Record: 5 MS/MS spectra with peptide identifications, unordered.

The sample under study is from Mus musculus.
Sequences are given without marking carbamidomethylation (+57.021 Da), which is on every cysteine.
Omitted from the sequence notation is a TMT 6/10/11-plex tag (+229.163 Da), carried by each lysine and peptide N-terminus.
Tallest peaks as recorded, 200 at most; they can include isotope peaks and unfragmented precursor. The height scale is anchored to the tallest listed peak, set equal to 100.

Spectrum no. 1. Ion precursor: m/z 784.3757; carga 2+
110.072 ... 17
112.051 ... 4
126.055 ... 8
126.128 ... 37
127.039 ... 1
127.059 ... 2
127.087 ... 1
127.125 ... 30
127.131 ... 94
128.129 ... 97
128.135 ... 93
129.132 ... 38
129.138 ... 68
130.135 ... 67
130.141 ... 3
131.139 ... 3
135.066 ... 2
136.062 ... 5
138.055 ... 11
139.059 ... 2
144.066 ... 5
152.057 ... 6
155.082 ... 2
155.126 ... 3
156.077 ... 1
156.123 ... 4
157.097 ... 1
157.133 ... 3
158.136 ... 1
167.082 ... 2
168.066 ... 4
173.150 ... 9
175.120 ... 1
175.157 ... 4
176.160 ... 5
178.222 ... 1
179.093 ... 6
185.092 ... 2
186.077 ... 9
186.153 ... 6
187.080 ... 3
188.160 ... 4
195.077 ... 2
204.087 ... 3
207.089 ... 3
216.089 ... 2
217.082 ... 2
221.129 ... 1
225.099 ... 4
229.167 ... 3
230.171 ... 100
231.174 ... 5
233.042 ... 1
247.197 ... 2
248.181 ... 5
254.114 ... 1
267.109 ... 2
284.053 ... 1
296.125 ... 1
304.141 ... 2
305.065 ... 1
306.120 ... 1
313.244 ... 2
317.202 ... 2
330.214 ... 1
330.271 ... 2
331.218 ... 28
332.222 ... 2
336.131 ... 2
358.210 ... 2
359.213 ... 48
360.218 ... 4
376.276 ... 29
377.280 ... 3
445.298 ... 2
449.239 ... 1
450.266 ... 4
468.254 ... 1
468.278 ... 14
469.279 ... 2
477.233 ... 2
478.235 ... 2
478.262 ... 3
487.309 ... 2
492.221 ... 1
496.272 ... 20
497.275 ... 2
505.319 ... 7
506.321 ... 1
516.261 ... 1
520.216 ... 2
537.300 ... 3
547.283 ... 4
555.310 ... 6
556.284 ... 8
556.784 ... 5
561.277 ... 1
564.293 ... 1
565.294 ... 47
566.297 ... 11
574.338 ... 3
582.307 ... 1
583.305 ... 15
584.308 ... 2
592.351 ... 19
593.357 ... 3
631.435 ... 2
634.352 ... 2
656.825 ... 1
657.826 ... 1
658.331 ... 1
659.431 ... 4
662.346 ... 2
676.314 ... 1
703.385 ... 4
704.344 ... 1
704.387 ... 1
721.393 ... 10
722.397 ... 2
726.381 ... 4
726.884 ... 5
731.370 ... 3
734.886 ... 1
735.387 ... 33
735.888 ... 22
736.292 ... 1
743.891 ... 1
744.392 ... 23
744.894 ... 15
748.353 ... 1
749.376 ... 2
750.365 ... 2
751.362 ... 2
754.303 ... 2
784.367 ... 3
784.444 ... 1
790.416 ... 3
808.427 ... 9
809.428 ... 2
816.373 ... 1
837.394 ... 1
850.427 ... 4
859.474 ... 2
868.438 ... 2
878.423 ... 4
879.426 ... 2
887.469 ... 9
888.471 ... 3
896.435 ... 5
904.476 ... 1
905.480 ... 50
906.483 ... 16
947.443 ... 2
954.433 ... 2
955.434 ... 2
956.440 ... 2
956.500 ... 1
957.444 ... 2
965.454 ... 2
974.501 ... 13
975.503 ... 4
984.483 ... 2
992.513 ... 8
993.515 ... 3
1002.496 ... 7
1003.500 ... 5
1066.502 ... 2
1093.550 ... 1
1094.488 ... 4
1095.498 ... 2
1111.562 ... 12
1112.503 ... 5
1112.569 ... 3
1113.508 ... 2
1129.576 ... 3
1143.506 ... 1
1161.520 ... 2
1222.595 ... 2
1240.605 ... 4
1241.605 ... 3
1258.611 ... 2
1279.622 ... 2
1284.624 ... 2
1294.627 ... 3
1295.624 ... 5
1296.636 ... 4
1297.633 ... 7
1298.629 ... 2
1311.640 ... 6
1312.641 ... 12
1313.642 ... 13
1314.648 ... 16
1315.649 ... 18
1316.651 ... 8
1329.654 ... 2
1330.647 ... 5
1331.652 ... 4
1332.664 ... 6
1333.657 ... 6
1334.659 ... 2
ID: EHS(ph)PSESEK (prob. 0.95)
Ion assignments:
* 376.276 = y1
* 505.319 = y2
* 592.351 = y3
* 721.393 = y4
* 808.427 = y5
* 905.480 = y6
* 359.213 = b1
* 496.272 = b2
* 487.309 = y2-18
* 574.338 = y3-18
* 703.385 = y4-18
* 790.416 = y5-18
* 887.469 = y6-18
* 974.501 = y7-98
* 1111.562 = y8-98
* 556.284 = y8-98^2+
* 478.262 = b2-18
* 565.294 = b3-98
* 662.346 = b4-98
* 749.376 = b5-98
* 878.423 = b6-98
* 965.454 = b7-98
* 1094.488 = b8-98
* 331.218 = a1
* 468.278 = a2
* 735.387 = parent-98^2+
* 784.367 = parent^2+
* 157.097 = internal-PS-28
* 167.082 = internal-PS-18
* 185.092 = internal-PS
* 217.082 = internal-SE
* 305.065 = internal-HS(ph)
* 110.072 = H immonium
* 230.171 = cleaved tag
* 126.128 = reporter ion
* 127.125 = reporter ion
* 127.131 = reporter ion
* 128.129 = reporter ion
* 128.135 = reporter ion
* 129.132 = reporter ion
* 129.138 = reporter ion
* 130.135 = reporter ion
* 130.141 = reporter ion
* 131.139 = reporter ion
* 231.174 = cleaved tag isotope
* 332.222 = a1 isotope
* 360.218 = b1 isotope
* 377.280 = y1 isotope
* 469.279 = a2 isotope
* 497.275 = b2 isotope
* 506.321 = y2 isotope
* 556.784 = y8-98^2+ isotope
* 566.297 = b3-98 isotope
* 593.357 = y3 isotope
* 704.387 = y4-18 isotope
* 722.397 = y4 isotope
* 735.888 = parent-98^2+ isotope
* 809.428 = y5 isotope
* 879.426 = b6-98 isotope
* 888.471 = y6-18 isotope
* 906.483 = y6 isotope
* 975.503 = y7-98 isotope
* 1095.498 = b8-98 isotope
* 1112.569 = y8-98 isotope

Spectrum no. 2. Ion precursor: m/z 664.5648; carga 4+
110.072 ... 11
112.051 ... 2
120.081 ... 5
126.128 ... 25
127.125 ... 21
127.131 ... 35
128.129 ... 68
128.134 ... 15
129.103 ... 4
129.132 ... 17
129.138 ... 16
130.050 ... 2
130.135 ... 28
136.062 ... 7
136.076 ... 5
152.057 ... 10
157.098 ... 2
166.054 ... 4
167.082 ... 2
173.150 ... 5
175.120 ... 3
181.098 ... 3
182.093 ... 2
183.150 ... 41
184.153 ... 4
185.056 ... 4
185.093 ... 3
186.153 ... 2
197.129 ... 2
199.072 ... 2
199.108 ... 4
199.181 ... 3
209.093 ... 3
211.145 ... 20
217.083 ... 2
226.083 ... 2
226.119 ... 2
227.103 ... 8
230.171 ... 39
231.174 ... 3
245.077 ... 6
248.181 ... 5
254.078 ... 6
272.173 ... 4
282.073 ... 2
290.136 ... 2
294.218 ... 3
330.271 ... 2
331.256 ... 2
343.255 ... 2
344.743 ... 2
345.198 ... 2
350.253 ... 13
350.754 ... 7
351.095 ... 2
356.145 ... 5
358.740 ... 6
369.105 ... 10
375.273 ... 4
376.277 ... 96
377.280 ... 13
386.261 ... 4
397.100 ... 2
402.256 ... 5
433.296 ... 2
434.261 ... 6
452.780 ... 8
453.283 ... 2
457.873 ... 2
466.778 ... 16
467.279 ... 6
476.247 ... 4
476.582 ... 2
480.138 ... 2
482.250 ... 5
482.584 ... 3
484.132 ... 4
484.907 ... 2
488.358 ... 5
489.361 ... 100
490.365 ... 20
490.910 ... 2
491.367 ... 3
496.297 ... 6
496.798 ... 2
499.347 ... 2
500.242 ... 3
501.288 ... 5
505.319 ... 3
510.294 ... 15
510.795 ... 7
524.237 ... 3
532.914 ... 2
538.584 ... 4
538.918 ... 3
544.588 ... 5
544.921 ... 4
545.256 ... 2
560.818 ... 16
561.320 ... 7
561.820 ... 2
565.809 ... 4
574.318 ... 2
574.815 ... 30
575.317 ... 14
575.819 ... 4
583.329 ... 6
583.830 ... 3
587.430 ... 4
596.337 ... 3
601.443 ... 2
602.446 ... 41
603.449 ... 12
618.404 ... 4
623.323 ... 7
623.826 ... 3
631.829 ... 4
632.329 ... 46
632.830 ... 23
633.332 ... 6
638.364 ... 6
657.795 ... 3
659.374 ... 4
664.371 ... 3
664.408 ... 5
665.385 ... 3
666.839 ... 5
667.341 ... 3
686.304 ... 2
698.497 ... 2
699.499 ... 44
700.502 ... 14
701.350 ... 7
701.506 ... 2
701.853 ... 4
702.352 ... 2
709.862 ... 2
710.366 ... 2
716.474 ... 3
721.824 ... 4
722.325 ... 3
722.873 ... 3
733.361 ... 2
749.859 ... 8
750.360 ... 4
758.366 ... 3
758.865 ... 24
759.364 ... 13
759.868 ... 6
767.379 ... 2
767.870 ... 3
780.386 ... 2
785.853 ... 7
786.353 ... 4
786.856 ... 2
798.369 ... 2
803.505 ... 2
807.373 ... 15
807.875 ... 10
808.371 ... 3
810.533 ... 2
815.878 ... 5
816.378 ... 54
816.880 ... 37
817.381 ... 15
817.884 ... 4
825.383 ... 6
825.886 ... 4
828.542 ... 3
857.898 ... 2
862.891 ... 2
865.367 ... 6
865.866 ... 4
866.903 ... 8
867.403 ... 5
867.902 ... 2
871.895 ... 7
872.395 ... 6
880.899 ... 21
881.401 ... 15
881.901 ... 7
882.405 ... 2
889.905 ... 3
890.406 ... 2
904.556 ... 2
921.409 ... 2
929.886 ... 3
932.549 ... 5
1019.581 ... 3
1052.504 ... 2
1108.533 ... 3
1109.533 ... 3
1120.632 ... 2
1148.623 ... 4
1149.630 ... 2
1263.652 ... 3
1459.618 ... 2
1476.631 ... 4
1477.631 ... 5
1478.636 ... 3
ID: KESESEDS(ph)S(ph)DDEPLIK (prob. 0.99)
Ion assignments:
* 376.277 = y1
* 489.361 = y2
* 602.446 = y3
* 699.499 = y4
* 350.253 = y4^2+
* 828.542 = y5
* 587.430 = b1
* 294.218 = b1^2+
* 716.474 = b2
* 358.740 = b2^2+
* 803.505 = b3
* 402.256 = b3^2+
* 932.549 = b4
* 466.778 = b4^2+
* 1019.581 = b5
* 510.294 = b5^2+
* 1148.623 = b6
* 574.815 = b6^2+
* 1263.652 = b7
* 632.329 = b7^2+
* 810.533 = y5-18
* 921.409 = y14-98^2+
* 501.288 = b5-18^2+
* 565.809 = b6-18^2+
* 623.323 = b7-18^2+
* 666.839 = b8-98^2+
* 865.367 = b11-98^2+
* 929.886 = b12-98^2+
* 904.556 = a4
* 1120.632 = a6
* 183.150 = internal-PL-28
* 199.072 = internal-ES-18
* 199.108 = internal-EP-28
* 209.093 = internal-EP-18
* 211.145 = internal-PL
* 217.083 = internal-ES
* 227.103 = internal-EP
* 245.077 = internal-ED
* 230.171 = cleaved tag
* 126.128 = reporter ion
* 127.125 = reporter ion
* 127.131 = reporter ion
* 128.129 = reporter ion
* 128.134 = reporter ion
* 129.132 = reporter ion
* 129.138 = reporter ion
* 130.135 = reporter ion
* 184.153 = internal-PL-28 isotope
* 231.174 = cleaved tag isotope
* 350.754 = y4^2+ isotope
* 377.280 = y1 isotope
* 467.279 = b4^2+ isotope
* 490.365 = y2 isotope
* 491.367 = y2 2nd isotope
* 510.795 = b5^2+ isotope
* 575.317 = b6^2+ isotope
* 575.819 = b6^2+ 2nd isotope
* 603.449 = y3 isotope
* 623.826 = b7-18^2+ isotope
* 632.830 = b7^2+ isotope
* 633.332 = b7^2+ 2nd isotope
* 667.341 = b8-98^2+ isotope
* 700.502 = y4 isotope
* 701.506 = y4 2nd isotope
* 865.866 = b11-98^2+ isotope
* 1149.630 = b6 isotope

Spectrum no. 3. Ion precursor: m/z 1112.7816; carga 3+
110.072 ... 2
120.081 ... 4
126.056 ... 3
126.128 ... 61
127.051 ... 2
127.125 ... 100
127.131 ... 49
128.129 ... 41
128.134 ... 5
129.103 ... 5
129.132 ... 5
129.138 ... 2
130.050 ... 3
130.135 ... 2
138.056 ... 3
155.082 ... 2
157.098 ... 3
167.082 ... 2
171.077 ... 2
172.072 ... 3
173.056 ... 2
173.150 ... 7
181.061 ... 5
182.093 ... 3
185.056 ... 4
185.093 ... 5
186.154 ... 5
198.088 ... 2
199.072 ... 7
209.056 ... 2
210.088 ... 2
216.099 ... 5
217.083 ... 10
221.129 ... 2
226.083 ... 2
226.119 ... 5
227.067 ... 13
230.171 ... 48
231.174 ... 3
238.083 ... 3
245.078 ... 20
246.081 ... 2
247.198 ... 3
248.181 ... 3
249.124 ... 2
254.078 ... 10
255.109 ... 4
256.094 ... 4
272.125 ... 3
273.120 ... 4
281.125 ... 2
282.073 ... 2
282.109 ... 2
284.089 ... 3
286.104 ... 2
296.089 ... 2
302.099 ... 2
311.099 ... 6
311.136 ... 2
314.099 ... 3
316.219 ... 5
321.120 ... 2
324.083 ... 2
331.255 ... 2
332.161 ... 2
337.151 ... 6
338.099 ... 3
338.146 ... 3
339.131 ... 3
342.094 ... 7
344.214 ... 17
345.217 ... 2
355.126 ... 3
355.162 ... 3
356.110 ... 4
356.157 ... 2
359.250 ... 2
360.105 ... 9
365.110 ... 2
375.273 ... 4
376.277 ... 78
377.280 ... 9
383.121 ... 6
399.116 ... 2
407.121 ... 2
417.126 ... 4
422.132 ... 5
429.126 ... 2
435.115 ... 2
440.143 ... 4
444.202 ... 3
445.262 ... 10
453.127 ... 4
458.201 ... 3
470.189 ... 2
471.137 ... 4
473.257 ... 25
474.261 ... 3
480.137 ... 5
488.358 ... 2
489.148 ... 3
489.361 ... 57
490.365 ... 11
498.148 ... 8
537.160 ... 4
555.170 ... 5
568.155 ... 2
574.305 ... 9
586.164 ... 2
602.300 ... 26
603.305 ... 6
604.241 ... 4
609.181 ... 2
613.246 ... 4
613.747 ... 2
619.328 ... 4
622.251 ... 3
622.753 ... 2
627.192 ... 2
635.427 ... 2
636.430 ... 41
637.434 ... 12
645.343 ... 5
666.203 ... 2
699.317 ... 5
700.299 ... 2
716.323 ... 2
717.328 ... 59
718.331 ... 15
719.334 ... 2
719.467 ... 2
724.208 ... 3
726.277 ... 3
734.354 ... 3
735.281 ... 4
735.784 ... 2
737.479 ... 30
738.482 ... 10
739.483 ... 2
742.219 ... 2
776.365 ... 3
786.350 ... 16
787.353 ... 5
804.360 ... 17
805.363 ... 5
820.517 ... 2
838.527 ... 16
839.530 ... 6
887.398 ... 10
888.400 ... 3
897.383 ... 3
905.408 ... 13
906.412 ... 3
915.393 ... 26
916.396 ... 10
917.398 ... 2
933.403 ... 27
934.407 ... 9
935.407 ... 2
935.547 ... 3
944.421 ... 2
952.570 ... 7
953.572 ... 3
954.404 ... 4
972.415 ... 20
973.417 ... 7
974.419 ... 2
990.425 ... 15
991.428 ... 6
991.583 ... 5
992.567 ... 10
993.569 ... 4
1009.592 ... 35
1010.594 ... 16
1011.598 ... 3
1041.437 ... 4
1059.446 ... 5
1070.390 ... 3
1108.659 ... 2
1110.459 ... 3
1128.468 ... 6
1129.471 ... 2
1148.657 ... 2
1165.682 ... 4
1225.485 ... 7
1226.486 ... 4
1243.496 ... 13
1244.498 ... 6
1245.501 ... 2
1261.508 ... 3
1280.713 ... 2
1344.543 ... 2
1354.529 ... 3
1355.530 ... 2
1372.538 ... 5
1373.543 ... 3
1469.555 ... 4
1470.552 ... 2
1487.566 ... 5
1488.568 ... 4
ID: NEEDSEGS(ph)S(ph)DEDEDEDGVGNTTFLK (prob. 0.98)
Ion assignments:
* 376.277 = y1
* 489.361 = y2
* 636.430 = y3
* 737.479 = y4
* 838.527 = y5
* 952.570 = y6
* 1009.592 = y7
* 1108.659 = y8
* 1165.682 = y9
* 1280.713 = y10
* 344.214 = b1
* 473.257 = b2
* 602.300 = b3
* 717.328 = b4
* 804.360 = b5
* 933.403 = b6
* 990.425 = b7
* 359.250 = y1-17
* 719.467 = y4-18
* 820.517 = y5-18
* 935.547 = y6-17
* 991.583 = y7-18
* 992.567 = y7-17
* 1148.657 = y9-17
* 699.317 = b4-18
* 700.299 = b4-17
* 786.350 = b5-18
* 915.393 = b6-18
* 972.415 = b7-18
* 1059.446 = b8-98
* 316.219 = a1
* 445.262 = a2
* 574.305 = a3
* 776.365 = a5
* 905.408 = a6
* 129.103 = internal-GV-28
* 157.098 = internal-GV
* 172.072 = internal-GN
* 173.056 = internal-DG
* 198.088 = internal-NT-18
* 199.072 = internal-SE-18
* 216.099 = internal-NT
* 217.083 = internal-SE
* 221.129 = internal-TF-28
* 227.067 = internal-ED-18
* 245.078 = internal-ED
* 249.124 = internal-TF
* 255.109 = internal-GNT-18
* 272.125 = internal-DGV
* 273.120 = internal-GNT
* 284.089 = internal-EDG-18
* 302.099 = internal-EDG
* 342.094 = internal-DED-18
* 360.105 = internal-DED
* 417.126 = internal-DEDG
* 489.148 = internal-DEDE
* 120.081 = F immonium
* 230.171 = cleaved tag
* 126.128 = reporter ion
* 127.125 = reporter ion
* 127.131 = reporter ion
* 128.129 = reporter ion
* 128.134 = reporter ion
* 129.132 = reporter ion
* 129.138 = reporter ion
* 130.135 = reporter ion
* 231.174 = cleaved tag isotope
* 246.081 = internal-ED isotope
* 345.217 = b1 isotope
* 377.280 = y1 isotope
* 474.261 = b2 isotope
* 490.365 = y2 isotope
* 603.305 = b3 isotope
* 637.434 = y3 isotope
* 718.331 = b4 isotope
* 719.334 = b4 2nd isotope
* 738.482 = y4 isotope
* 739.483 = y4 2nd isotope
* 787.353 = b5-18 isotope
* 805.363 = b5 isotope
* 839.530 = y5 isotope
* 906.412 = a6 isotope
* 916.396 = b6-18 isotope
* 917.398 = b6-18 2nd isotope
* 934.407 = b6 isotope
* 935.407 = b6 2nd isotope
* 953.572 = y6 isotope
* 973.417 = b7-18 isotope
* 974.419 = b7-18 2nd isotope
* 991.428 = b7 isotope
* 993.569 = y7-17 isotope
* 1010.594 = y7 isotope
* 1011.598 = y7 2nd isotope

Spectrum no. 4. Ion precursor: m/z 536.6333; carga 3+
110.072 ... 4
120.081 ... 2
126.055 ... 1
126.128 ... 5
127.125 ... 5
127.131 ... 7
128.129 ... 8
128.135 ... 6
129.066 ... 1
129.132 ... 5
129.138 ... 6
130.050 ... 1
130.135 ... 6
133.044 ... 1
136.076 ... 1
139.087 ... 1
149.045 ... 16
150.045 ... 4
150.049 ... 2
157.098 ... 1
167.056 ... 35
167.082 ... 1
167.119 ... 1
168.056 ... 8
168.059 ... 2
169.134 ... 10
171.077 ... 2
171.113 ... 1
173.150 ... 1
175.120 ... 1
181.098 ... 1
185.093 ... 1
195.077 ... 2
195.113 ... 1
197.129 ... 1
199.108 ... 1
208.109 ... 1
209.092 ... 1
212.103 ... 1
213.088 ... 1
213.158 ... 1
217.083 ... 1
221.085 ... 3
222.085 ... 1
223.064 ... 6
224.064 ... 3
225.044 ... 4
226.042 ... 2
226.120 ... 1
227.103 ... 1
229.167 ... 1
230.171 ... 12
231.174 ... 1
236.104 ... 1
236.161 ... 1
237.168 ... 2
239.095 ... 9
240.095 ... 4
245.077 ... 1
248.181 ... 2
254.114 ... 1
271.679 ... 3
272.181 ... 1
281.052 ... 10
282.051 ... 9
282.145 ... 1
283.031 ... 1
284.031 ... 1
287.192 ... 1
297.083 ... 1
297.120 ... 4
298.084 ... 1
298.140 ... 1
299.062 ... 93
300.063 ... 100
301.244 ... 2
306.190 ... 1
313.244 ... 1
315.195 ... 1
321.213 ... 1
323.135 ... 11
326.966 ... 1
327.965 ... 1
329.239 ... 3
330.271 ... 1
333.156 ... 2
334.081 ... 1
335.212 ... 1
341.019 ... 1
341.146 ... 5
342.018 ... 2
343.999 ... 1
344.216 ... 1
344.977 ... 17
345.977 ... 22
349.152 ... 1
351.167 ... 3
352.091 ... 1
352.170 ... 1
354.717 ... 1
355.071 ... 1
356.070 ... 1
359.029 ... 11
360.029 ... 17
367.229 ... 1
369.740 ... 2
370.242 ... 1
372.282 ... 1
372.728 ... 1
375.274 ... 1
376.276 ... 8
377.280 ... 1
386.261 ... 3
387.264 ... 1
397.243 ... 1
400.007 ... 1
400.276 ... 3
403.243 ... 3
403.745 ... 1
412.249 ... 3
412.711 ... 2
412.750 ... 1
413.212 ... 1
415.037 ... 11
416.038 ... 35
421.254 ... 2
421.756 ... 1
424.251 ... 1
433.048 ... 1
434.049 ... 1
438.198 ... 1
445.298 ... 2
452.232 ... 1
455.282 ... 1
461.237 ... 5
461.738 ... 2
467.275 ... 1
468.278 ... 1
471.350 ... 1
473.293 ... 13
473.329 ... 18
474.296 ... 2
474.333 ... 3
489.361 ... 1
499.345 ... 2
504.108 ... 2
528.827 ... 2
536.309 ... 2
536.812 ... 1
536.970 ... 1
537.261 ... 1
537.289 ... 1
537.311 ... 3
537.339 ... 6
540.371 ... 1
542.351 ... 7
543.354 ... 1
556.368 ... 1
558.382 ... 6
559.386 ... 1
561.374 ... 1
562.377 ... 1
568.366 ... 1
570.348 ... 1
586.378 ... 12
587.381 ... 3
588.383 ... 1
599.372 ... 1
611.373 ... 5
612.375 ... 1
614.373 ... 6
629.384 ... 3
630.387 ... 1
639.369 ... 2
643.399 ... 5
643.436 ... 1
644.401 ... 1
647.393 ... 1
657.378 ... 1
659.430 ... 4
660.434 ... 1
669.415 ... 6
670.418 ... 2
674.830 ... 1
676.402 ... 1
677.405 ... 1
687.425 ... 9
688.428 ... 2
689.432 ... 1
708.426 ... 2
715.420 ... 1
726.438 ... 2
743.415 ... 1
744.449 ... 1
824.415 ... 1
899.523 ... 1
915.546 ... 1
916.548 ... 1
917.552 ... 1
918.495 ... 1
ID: VGSLTPPSS(ph)PK (prob. 0.98)
Ion assignments:
* 376.276 = y1
* 473.329 = y2
* 237.168 = y2^2+
* 824.415 = y5
* 412.711 = y5^2+
* 461.237 = y6^2+
* 329.239 = b1
* 386.261 = b2
* 473.293 = b3
* 586.378 = b4
* 687.425 = b5
* 542.351 = y3-98
* 271.679 = y3-98^2+
* 629.384 = y4-98
* 315.195 = y4-98^2+
* 726.438 = y5-98
* 412.249 = y6-98^2+
* 452.232 = y6-18^2+
* 455.282 = b3-18
* 568.366 = b4-18
* 669.415 = b5-18
* 301.244 = a1
* 445.298 = a3
* 558.382 = a4
* 659.430 = a5
* 230.171 = cleaved tag
* 126.128 = reporter ion
* 127.125 = reporter ion
* 127.131 = reporter ion
* 128.129 = reporter ion
* 128.135 = reporter ion
* 129.132 = reporter ion
* 129.138 = reporter ion
* 130.135 = reporter ion
* 231.174 = cleaved tag isotope
* 272.181 = y3-98^2+ isotope
* 377.280 = y1 isotope
* 387.264 = b2 isotope
* 412.750 = y6-98^2+ isotope
* 413.212 = y5^2+ isotope
* 461.738 = y6^2+ isotope
* 474.296 = b3 isotope
* 474.333 = y2 isotope
* 543.354 = y3-98 isotope
* 559.386 = a4 isotope
* 587.381 = b4 isotope
* 588.383 = b4 2nd isotope
* 630.387 = y4-98 isotope
* 660.434 = a5 isotope
* 670.418 = b5-18 isotope
* 688.428 = b5 isotope
* 689.432 = b5 2nd isotope

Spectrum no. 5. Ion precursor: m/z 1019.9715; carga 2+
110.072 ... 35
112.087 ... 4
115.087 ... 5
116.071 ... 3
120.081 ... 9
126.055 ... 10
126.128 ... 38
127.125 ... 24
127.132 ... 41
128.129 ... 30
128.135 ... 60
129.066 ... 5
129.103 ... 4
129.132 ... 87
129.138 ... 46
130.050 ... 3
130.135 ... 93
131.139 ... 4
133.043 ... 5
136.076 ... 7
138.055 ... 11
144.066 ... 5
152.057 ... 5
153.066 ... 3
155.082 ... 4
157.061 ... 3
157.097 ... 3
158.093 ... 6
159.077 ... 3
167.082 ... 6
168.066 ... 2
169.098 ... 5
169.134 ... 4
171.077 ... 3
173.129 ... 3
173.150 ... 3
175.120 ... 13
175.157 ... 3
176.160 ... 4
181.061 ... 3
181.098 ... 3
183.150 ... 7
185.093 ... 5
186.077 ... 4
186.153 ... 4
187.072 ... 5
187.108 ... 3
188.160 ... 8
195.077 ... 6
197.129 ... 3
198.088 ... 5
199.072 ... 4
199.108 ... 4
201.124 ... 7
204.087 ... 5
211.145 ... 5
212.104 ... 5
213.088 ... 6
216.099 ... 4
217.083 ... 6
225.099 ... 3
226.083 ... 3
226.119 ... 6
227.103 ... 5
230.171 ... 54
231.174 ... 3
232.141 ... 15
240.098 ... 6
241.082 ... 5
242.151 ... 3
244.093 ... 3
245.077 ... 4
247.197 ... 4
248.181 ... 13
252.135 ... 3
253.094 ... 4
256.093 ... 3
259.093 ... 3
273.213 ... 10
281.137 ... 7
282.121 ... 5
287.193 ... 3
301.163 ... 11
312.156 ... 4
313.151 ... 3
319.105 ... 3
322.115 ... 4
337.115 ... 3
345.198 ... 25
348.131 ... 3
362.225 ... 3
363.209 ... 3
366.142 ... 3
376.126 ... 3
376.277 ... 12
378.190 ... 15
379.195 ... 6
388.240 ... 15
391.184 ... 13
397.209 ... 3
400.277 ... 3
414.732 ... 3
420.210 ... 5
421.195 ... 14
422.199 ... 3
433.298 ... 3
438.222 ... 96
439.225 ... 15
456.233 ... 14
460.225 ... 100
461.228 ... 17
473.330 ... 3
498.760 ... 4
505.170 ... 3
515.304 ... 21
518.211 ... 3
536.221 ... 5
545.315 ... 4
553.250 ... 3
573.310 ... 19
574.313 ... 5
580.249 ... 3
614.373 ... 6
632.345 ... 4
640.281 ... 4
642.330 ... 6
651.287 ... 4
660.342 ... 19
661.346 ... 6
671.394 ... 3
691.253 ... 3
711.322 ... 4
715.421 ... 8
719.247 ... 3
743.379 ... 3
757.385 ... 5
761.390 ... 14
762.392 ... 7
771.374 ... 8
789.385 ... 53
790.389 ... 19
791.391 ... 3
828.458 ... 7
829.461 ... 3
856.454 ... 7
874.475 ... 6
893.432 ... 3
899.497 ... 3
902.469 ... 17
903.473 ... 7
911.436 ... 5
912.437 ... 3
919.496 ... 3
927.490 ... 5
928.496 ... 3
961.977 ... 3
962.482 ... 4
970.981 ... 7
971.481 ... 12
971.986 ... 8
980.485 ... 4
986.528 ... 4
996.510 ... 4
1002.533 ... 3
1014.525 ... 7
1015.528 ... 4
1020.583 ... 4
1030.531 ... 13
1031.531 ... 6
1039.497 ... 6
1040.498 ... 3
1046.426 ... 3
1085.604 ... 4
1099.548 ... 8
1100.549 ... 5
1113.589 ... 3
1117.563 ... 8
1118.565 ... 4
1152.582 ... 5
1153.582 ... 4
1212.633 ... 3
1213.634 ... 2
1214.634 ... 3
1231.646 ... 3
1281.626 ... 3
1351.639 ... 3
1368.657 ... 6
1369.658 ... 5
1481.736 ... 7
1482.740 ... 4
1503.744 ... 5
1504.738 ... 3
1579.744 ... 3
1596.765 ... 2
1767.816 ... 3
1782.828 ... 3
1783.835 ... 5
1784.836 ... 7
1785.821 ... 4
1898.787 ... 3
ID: DDISEIQSLASDHS(ph)GR (prob. 0.95)
Ion assignments:
* 175.120 = y1
* 232.141 = y2
* 345.198 = b1
* 460.225 = b2
* 573.310 = b3
* 660.342 = b4
* 789.385 = b5
* 902.469 = b6
* 1030.531 = b7
* 1117.563 = b8
* 1503.744 = b12
* 158.093 = y1-17
* 301.163 = y3-98
* 438.222 = y4-98
* 553.250 = y5-98
* 640.281 = y6-98
* 711.322 = y7-98
* 911.436 = y9-98
* 1039.497 = y10-98
* 1152.582 = y11-98
* 1281.626 = y12-98
* 1368.657 = y13-98
* 1481.736 = y14-98
* 1596.765 = y15-98
* 642.330 = b4-18
* 771.374 = b5-18
* 1099.548 = b8-18
* 1212.633 = b9-18
* 545.315 = a3
* 632.345 = a4
* 761.390 = a5
* 874.475 = a6
* 1002.533 = a7
* 970.981 = parent-98^2+
* 159.077 = internal-AS
* 173.129 = internal-IS-28
* 198.088 = internal-QS-18
* 199.072 = internal-SE-18
* 201.124 = internal-IS
* 216.099 = internal-QS
* 217.083 = internal-SE
* 225.099 = internal-DH-28
* 242.151 = internal-IQ
* 253.094 = internal-DH
* 110.072 = H immonium
* 112.087 = R-17 immonium
* 230.171 = cleaved tag
* 126.128 = reporter ion
* 127.125 = reporter ion
* 127.132 = reporter ion
* 128.129 = reporter ion
* 128.135 = reporter ion
* 129.132 = reporter ion
* 129.138 = reporter ion
* 130.135 = reporter ion
* 131.139 = reporter ion
* 231.174 = cleaved tag isotope
* 439.225 = y4-98 isotope
* 461.228 = b2 isotope
* 574.313 = b3 isotope
* 661.346 = b4 isotope
* 762.392 = a5 isotope
* 790.389 = b5 isotope
* 791.391 = b5 2nd isotope
* 903.473 = b6 isotope
* 912.437 = y9-98 isotope
* 971.481 = parent-98^2+ isotope
* 971.986 = parent-98^2+ 2nd isotope
* 1031.531 = b7 isotope
* 1040.498 = y10-98 isotope
* 1100.549 = b8-18 isotope
* 1118.565 = b8 isotope
* 1153.582 = y11-98 isotope
* 1213.634 = b9-18 isotope
* 1214.634 = b9-18 2nd isotope
* 1369.658 = y13-98 isotope
* 1482.740 = y14-98 isotope
* 1504.738 = b12 isotope